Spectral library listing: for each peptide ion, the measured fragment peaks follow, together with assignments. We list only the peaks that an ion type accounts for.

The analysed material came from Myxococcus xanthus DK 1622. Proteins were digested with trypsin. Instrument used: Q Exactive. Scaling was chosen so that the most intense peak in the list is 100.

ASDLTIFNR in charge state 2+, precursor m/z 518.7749
pk 74.061 3 (imm(T))
pk 86.097 100 (imm(L/I))
pk 88.040 3 (imm(D))
pk 120.081 15 (imm(F))
pk 131.082 19 (a2)
pk 141.066 10 (b2-18)
pk 158.092 3 (y1-17)
pk 159.076 16 (b2)
pk 175.119 14 (y1)
pk 187.144 4 (int(LT-28))
pk 197.128 3 (int(LT-18))
pk 201.123 11 (int(DL-28))
pk 203.066 2 (int(SD))
pk 215.139 5 (int(LT))
pk 229.118 3 (int(DL))
pk 256.093 27 (b3-18)
pk 272.135 5 (y2-17)
pk 274.103 25 (b3)
pk 289.162 6 (y2)
pk 312.156 3 (int(DLT-18))
pk 316.150 2 (int(SDL))
pk 330.167 3 (int(DLT))
pk 359.195 4 (a4)
pk 387.188 2 (b4)
pk 419.203 5 (y3-17)
pk 436.230 24 (y3)
pk 470.225 2 (b5-18)
pk 549.314 28 (y4)
pk 633.339 2 (y5-17)
pk 650.362 43 (y5)
pk 763.446 13 (y6)
pk 878.473 16 (y7)
Posterior probability: 0.99

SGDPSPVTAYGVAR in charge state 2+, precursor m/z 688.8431
pk 129.102 26 (int(GV-28))
pk 136.076 4 (imm(Y))
pk 145.061 13 (b2)
pk 157.097 20 (int(GV))
pk 167.081 9 (int(PS-18))
pk 169.134 19 (int(PV-28))
pk 175.119 14 (y1)
pk 185.092 37 (int(PS))
pk 197.129 16 (int(PV))
pk 213.087 5 (int(DP))
pk 246.157 7 (y2)
pk 260.088 26 (b3)
pk 282.107 4 (int(DPS-18))
pk 298.174 4 (int(PVT))
pk 300.118 5 (int(DPS))
pk 357.140 8 (b4)
pk 381.215 6 (int(PSPV))
pk 402.246 12 (y4)
pk 426.161 9 (b5-18)
pk 444.172 12 (b5)
pk 458.256 6 (y9-18(2+))
pk 467.261 36 (y9(2+))
pk 510.778 4 (y10(2+))
pk 532.280 4 (int(PVTAY))
pk 559.306 14 (y11(2+))
pk 565.309 16 (y5)
pk 636.346 16 (y6)
pk 737.394 52 (y7)
pk 836.461 12 (y8)
pk 933.515 100 (y9)
pk 1020.548 22 (y10)
pk 1117.597 17 (y11)
Posterior probability: 0.99

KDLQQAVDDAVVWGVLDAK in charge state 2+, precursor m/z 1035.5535
pk 147.113 29 (y1)
pk 159.092 35 (imm(W))
pk 200.140 14 (y2-18)
pk 201.123 15 (y2-17)
pk 218.150 100 (y2)
pk 226.119 18 (b2-18)
pk 229.118 17 (int(DL))
pk 244.130 19 (b2)
pk 333.177 52 (y3)
pk 343.176 20 (int(VWG))
pk 357.214 25 (b3)
pk 446.261 63 (y4)
pk 468.248 22 (b4-17)
pk 485.277 16 (b4)
pk 545.331 16 (y5)
pk 596.307 17 (b5-17)
pk 602.352 89 (y6)
pk 613.327 21 (b5)
pk 667.341 18 (b6-17)
pk 684.368 29 (b6)
pk 763.384 14 (b14(2+))
pk 783.439 37 (b7)
pk 788.430 89 (y7)
pk 887.500 50 (y8)
pk 898.468 24 (b8)
pk 986.566 14 (y9)
pk 1013.491 25 (b9)
pk 1026.535 14 (p-18(2+))
pk 1027.038 32 (p-17(2+))
pk 1057.606 30 (y10)
pk 1084.532 19 (b10)
pk 1172.638 25 (y11)
pk 1183.598 50 (b11)
pk 1282.661 62 (b12)
pk 1287.658 54 (y12)
pk 1386.728 39 (y13)
pk 1457.766 51 (y14)
pk 1468.749 19 (b13)
pk 1568.803 15 (y15-17)
pk 1585.829 19 (y15)
Posterior probability: 0.90

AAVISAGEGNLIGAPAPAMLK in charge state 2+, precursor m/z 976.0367
pk 143.082 9 (b2)
pk 147.113 11 (y1)
pk 169.097 15 (int(AP))
pk 171.113 8 (int(AV))
pk 201.123 8 (int(IS))
pk 242.150 76 (b3)
pk 260.197 9 (y2)
pk 300.137 13 (int(PAM))
pk 327.240 10 (a4)
pk 329.183 9 (int(ISAG))
pk 355.235 9 (b4)
pk 391.236 9 (y3)
pk 413.221 8 (int(PAML))
pk 442.270 8 (b5)
pk 468.229 5 (int(PAPAM))
pk 559.327 63 (y5)
pk 581.311 10 (int(PAPAML))
pk 727.417 100 (y7)
pk 798.453 21 (y8)
pk 855.476 86 (y9)
pk 870.434 5 (b10)
pk 968.559 35 (y10)
pk 983.516 16 (b11)
pk 1081.641 12 (y11)
pk 1195.692 7 (y12)
pk 1252.711 23 (y13)
pk 1381.750 12 (y14)
pk 1438.771 24 (y15)
pk 1509.815 13 (y16)
pk 1596.849 18 (y17)
Posterior probability: 0.99

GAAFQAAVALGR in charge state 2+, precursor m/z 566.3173
pk 84.045 21 (imm(Q-17))
pk 86.097 100 (imm(L/I))
pk 101.071 28 (a2)
pk 120.081 87 (imm(F))
pk 129.066 29 (b2)
pk 175.119 30 (y1)
pk 200.103 59 (b3)
pk 232.141 18 (y2)
pk 319.176 13 (a4)
pk 345.223 10 (y3)
pk 347.171 15 (b4)
pk 416.262 26 (y4)
pk 515.331 26 (y5)
pk 586.368 42 (y6)
pk 657.404 75 (y7)
pk 768.436 13 (y8-17)
pk 785.464 46 (y8)
Posterior probability: 0.99

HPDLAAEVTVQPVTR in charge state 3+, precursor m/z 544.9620
pk 175.119 21 (y1)
pk 235.121 9 (b2)
pk 276.167 6 (y2)
pk 291.671 6 (y5-18(2+))
pk 300.155 6 (int(DLA))
pk 303.156 100 (b6(2+))
pk 455.261 6 (y4-17)
pk 458.731 6 (b9-18(2+))
pk 468.245 45 (int(PDLAA))
pk 472.288 57 (y4)
pk 534.269 10 (b5)
pk 577.309 9 (y11-17(2+))
pk 582.335 6 (y5-18)
pk 583.324 9 (y5-17)
pk 600.346 30 (y5)
pk 605.305 37 (b6)
pk 699.415 18 (y6)
pk 716.331 8 (b7-18)
pk 734.347 28 (b7)
pk 800.462 21 (y7)
pk 833.416 8 (b8)
pk 916.445 10 (b9-18)
pk 934.462 6 (b9)
Posterior probability: 0.99